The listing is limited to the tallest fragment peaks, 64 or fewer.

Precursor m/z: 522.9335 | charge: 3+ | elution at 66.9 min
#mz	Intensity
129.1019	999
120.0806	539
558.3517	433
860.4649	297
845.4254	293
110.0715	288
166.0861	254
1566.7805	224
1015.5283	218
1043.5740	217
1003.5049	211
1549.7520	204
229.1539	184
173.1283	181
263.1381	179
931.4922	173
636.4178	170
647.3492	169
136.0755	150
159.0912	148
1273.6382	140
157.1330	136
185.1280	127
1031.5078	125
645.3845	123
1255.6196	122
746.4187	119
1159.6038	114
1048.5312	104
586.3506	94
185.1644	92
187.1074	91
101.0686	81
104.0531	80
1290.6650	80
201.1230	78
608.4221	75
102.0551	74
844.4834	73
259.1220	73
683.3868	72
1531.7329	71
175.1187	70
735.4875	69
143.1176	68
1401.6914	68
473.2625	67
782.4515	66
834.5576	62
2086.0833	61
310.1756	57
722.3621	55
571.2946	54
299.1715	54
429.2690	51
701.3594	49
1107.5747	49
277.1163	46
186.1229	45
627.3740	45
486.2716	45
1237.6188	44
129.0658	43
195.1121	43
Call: MRKGISGDWKNQF [secure, 99%]
Modified residues: none; Elemental formula: C69H107N21O19S; Bonds covered: 7 of 12; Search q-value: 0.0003; Observed mass: 1565.779 Da; Residues whose order the peaks leave open: M1-G4, S6-D8
Identified fragments: 104.0531 imm(M); 120.0806 imm(F); 159.0912 imm(W); 166.0861 y1; 277.1163 y2-NH3; 473.2625 b4; 558.3517 a5; 571.2946 b10-H2O 2+; 586.3506 b5; 701.3594 b12 2+; 722.3621 y5; 845.4254 b8; 1031.5078 b9; 1159.6038 b10; 1255.6196 b11-H2O; 1273.6382 b11; 1401.6914 b12; 1566.7805 parent

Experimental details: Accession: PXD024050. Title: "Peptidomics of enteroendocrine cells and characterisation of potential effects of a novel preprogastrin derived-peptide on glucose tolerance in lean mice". organism=Mus musculus. Undigested sample; no protease applied. The peptides were measured on Q Exactive.